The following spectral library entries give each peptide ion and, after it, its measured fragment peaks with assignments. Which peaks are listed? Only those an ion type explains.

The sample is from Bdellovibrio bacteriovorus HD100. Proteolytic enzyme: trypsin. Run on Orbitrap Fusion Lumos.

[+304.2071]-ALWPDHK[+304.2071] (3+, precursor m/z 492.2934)
110.071 -> I=32 immonium H
159.092 -> I=43 immonium W
213.087 -> I=4 PD internal
225.099 -> I=5 DH-CO internal
253.093 -> I=3 DH internal
294.693 -> I=41 y2^2
305.214 -> I=19 whole tag
348.256 -> I=7 a1
350.146 -> I=7 PDH internal
352.207 -> I=11 y3^2
376.252 -> I=63 b1
391.729 -> I=7 y4-H2O^2
400.733 -> I=22 y4^2
451.320 -> I=58 y1
461.341 -> I=12 a2
485.262 -> I=6 y5-NH3^2
489.336 -> I=100 b2
536.227 -> I=2 WPDH internal
588.378 -> I=40 y2
647.418 -> I=22 a3
675.415 -> I=31 b3
703.406 -> I=15 y3
782.447 -> I=5 y4-H2O
800.459 -> I=25 y4
887.493 -> I=15 b5
986.533 -> I=3 y5
Est. probability: 0.99